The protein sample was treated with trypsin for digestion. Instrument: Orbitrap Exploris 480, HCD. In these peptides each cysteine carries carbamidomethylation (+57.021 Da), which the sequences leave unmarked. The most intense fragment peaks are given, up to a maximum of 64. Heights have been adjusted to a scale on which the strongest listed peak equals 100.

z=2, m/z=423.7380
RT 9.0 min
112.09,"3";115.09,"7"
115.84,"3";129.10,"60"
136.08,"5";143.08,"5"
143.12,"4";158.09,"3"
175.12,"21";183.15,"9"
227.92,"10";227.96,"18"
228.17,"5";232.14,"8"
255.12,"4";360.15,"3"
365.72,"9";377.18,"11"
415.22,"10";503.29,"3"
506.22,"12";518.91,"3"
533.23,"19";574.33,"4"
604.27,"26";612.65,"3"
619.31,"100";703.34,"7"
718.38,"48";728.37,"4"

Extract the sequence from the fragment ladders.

The precursor at m/z 423.7380, charge 2+, has a neutral mass of 845.461 Da.

The y-ion series, read from the C-terminus, with a start of 19.018 (water plus a proton):
y1 175.12: +156.10 = R
y3 377.18: +202.06 = a gap consistent with A + M, or D + S
y4 506.22: +129.04 = E
y5 619.31: +113.09 = L/I
y6 718.38: +99.07 = V
The last y ion falls 128.09 short of MH+, which corresponds to K

Partial sequence: KVLE<gap 202.06>R. L stands for leucine or isoleucine, which have the same mass.

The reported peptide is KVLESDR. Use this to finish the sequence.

SD weighs 202.059, for the gap of 202.06.
The whole peptide comes to 845.461 Da, against 845.461 measured.

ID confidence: near certain, 99%
Fragment assignments: [(619.31, "y(5)"), (718.38, "y(6)"), (175.12, "y(1)"), (506.22, "y(4)"), (377.18, "y(3)"), (415.22, "precursor-NH3++"), (228.17, "b(2)"), (360.15, "y(3)-NH3"), (158.09, "y(1)-NH3"), (112.09, "R-NH3 immonium")]